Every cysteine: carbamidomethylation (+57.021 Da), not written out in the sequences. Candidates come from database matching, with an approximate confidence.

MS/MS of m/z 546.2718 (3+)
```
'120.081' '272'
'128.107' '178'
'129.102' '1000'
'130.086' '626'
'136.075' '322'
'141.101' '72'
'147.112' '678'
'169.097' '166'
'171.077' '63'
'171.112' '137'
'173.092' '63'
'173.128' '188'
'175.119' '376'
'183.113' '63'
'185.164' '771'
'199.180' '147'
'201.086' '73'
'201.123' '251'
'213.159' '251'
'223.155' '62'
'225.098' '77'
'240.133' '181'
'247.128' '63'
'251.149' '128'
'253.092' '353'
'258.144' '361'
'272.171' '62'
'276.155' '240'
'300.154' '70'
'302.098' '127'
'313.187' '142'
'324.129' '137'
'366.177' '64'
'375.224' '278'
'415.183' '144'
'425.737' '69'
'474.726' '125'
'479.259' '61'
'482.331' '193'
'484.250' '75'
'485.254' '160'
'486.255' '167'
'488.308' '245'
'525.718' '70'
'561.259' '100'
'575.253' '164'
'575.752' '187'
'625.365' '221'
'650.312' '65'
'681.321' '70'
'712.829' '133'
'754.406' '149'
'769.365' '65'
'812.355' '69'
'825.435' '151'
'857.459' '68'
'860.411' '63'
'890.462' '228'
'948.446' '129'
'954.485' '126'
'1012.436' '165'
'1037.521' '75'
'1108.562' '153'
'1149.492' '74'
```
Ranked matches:
- VLDHAM[Oxidation]EAEHLVEK, probability 99%
Formula: C70H113N19O24S; Precursor mass error: +0.6 ppm; Intensity explained: 63%; Bonds covered: 10 of 13; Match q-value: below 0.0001; Protein match: Spectrin beta chain (Sptbn2, Q68FG2); Protein's organism: Mus musculus; Measured neutral mass: 1635.794 Da; Order not fixed by the main ion series: D3-M6
Assigned peaks:
| m/z | ion |
|---|---|
| 129.102 | y1-H2O |
| 130.086 | y1-NH3 |
| 147.112 | y1 |
| 173.092 | EA-CO internal |
| 185.164 | a2 |
| 201.086 | EA internal |
| 213.159 | b2 |
| 223.155 | HL-CO internal |
| 225.098 | DH-CO internal |
| 251.149 | HL internal |
| 253.092 | DH internal |
| 258.144 | y2-H2O |
| 276.155 | y2 |
| 313.187 | y5²⁺ |
| 324.129 | DHA internal |
| 366.177 | LDH internal |
| 375.224 | y3 |
| 479.259 | EHLV internal |
| 488.308 | y4 |
| 575.253 | b10²⁺ |
| 575.752 | b10²⁺ iso1 |
| 625.365 | y5 |
| 681.321 | b12²⁺ |
| 712.829 | y12²⁺ |
| 754.406 | y6 |
| 769.365 | y13²⁺ |
| 812.355 | b7 |
| 825.435 | y7 |
| 954.485 | y8 |
| 1012.436 | b9 |
| 1037.521 | y9-CH4SO |
| 1108.562 | y10-CH4SO |
| 1149.492 | b10 |

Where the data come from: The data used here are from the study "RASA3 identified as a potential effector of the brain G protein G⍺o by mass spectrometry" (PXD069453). Source species: Mus musculus. Conditions of this sample: material: whole brain lysate immunoprecipitate; treatment: anti-Gαo IP, GDP; dose: 100 µM nucleotide; extract: gel plug in-gel tryptic digest. Enzyme used for proteolysis: trypsin. Data acquired on Q Exactive Plus.